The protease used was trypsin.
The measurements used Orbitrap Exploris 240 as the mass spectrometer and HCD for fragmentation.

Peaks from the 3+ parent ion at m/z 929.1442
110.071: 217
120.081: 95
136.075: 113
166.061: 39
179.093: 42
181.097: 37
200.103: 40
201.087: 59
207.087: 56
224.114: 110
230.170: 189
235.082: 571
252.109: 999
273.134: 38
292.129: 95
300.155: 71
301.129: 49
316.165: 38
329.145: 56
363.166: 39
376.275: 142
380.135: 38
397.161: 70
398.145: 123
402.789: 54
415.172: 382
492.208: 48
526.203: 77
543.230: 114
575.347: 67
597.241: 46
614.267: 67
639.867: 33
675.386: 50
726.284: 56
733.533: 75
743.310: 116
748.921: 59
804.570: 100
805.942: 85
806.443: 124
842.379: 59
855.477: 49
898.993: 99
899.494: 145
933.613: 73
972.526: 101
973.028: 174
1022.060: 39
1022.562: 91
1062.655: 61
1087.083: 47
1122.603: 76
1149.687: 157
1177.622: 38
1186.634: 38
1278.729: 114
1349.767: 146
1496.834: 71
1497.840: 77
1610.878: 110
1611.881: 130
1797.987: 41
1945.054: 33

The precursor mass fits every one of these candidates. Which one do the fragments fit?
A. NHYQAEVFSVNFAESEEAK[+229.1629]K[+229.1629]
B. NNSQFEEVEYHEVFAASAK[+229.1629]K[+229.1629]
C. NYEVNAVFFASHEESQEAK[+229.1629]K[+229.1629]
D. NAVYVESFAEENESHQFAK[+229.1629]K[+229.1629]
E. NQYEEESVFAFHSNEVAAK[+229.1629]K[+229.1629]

Answer: A, NHYQAEVFSVNFAESEEAK[+229.1629]K[+229.1629].

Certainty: firm, 99%
Annotation: {"252.109": "b2", "235.082": "b2-NH3", "415.172": "b3", "110.071": "immonium H", "230.170": "cleaved tag", "973.028": "y13++ isotope", "1149.687": "y6", "1349.767": "y8", "899.494": "y12++ isotope", "376.275": "y1", "1611.881": "y10 isotope", "806.443": "y10++ isotope", "398.145": "b3-NH3", "743.310": "b6", "543.230": "b4", "1278.729": "y7", "136.075": "immonium Y", "224.114": "a2", "1610.878": "y10", "972.526": "y13++", "804.570": "y3", "898.993": "y12++", "120.081": "immonium F", "292.129": "YQ internal", "1022.562": "y14++ isotope", "805.942": "y10++", "1497.840": "y9 isotope", "526.203": "b4-NH3", "733.533": "y2", "933.613": "y4", "1496.834": "y9", "300.155": "AEV internal", "397.161": "b3-H2O", "575.347": "y6++", "614.267": "b5", "1062.655": "y5", "201.087": "AE internal", "748.921": "y9++", "842.379": "b7", "329.145": "QAE internal", "726.284": "b6-NH3", "402.789": "y3++", "675.386": "y8++", "301.129": "HY internal", "855.477": "y11++", "492.208": "YQAE internal", "597.241": "b5-NH3", "200.103": "QA internal", "363.166": "YQA internal", "1022.060": "y14++", "273.134": "HY-CO internal", "1177.622": "y17-NH3++", "639.867": "y7++"}